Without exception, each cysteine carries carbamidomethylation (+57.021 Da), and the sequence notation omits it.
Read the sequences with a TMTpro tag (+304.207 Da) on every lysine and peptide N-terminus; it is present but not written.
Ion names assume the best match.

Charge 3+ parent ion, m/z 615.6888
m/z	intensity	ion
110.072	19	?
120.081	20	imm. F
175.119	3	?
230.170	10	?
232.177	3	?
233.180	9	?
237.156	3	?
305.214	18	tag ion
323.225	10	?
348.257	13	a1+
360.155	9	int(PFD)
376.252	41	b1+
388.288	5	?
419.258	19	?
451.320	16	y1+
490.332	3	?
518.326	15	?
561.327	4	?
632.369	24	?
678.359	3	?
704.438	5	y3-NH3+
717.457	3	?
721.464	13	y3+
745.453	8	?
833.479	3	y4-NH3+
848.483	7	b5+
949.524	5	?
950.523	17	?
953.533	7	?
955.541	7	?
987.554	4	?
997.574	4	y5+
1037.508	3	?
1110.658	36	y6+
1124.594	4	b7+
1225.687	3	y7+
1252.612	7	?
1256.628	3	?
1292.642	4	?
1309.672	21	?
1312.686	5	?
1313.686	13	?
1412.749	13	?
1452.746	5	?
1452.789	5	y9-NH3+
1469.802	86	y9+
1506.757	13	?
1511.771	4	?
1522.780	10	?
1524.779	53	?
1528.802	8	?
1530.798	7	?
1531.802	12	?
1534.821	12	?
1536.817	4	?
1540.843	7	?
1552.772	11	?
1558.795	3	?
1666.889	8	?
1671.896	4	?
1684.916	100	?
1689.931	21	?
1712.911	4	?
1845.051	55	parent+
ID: APFDLFENRK
Estimated confidence: 0.99
Mods: only the fixed ones
Calculated monoisotopic mass: 1844.0442 Da
Cleavages seen: 6 of 9
Protein match: Heat shock protein HSP 90-alpha (HSP90AA1, A0A9F2WCM8)
Protein positions: 343-352
Taxon: Python bivittatus
Residues whose order the peaks leave open: P2-F3, F6-E7, N8-R9

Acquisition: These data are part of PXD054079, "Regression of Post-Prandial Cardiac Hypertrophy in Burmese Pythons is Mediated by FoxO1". The material is from Python bivittatus. Sample conditions: material: heart ventricle tissue; mixed: pooled feeding timepoints (TMT multiplex). The peptides result from digestion with trypsin. Mass spectrometer used: Q Exactive HF-X. The software merged each recognised isotope cluster into one peak at charge 1.